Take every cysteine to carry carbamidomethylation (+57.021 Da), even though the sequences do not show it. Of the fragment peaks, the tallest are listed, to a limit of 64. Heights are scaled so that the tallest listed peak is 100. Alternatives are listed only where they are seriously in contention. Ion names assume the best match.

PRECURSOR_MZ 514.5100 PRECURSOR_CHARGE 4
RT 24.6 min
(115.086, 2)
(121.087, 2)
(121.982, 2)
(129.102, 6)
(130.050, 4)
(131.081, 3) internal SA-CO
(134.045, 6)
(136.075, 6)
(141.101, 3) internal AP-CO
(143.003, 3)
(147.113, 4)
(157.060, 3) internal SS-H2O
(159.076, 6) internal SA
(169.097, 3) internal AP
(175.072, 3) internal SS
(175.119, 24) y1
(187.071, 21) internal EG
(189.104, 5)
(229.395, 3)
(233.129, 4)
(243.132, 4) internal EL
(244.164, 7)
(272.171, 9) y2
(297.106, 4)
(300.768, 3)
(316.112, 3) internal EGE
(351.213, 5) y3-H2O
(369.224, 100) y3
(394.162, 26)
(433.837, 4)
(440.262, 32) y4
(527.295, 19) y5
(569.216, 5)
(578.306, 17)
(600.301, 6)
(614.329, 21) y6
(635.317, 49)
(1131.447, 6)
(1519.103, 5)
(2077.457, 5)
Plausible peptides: {"KRDQEQVELEGESSAPPR": "90%"}
Modified residues: none; Calculated mass: 2054.0029 Da; Organism: Homo sapiens; Stretches of unproven order: K1-E12

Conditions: Taxon: Homo sapiens. Proteolytic enzyme: trypsin. Fragmentation type: HCD.